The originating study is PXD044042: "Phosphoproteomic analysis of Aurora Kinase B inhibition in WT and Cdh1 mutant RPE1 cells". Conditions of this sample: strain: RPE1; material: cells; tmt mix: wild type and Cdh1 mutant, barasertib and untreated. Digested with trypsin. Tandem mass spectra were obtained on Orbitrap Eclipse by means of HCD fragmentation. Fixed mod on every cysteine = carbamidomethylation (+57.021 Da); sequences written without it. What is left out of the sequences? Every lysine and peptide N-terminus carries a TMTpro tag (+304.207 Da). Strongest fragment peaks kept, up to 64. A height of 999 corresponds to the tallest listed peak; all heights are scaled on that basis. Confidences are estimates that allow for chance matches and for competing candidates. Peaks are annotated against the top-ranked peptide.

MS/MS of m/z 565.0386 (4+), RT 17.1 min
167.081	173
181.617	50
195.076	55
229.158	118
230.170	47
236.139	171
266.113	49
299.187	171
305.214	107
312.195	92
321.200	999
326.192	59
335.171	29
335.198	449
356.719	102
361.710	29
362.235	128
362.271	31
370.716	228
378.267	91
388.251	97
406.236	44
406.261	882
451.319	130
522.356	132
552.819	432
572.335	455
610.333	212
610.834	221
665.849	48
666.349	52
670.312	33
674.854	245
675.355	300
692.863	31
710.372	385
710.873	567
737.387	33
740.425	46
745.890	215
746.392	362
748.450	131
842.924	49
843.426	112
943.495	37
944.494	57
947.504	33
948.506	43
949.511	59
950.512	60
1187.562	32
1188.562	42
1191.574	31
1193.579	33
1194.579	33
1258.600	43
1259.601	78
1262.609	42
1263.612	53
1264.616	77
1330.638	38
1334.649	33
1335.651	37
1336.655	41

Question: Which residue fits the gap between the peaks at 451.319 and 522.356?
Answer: Between the peaks lies a gap of 71.037, matching alanine (A), for which the residue mass is 71.037.

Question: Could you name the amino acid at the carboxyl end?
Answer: Lysine, K.

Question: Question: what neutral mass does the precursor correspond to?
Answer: 2256.125 Da. Working: subtract the proton mass 1.00728 from the m/z, then multiply by 4.

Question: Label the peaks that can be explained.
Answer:
tag ion 305.21
a1 378.27
b1 406.26
y1 451.32
y2 522.36
y7++ 552.82
b3-H3PO4 572.34
y8++ 610.33
y8++ M+1 610.83
y9-H2O++ 665.85
y9-H2O++ M+1 666.35
b3 670.31
y9++ 674.85
y9++ M+1 675.36
y10++ 710.37
y10++ M+1 710.87
b5-H3PO4 740.43
y11++ 745.89
y11++ M+1 746.39
y4 748.45

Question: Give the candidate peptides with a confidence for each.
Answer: TPS(ph)PAAEDAREPEAK
How sure: 98%
Also possible: n/a

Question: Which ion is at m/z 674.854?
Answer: Ion y9++ is the peak at m/z 674.854: the last 9 residues (EDAREPEAK), charge 2+.

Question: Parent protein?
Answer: Symplekin (SYMPK, Q92797), residues 1257 to 1271.

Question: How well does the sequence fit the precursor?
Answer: The calculated m/z is 565.0394, so the error is -1.4 ppm.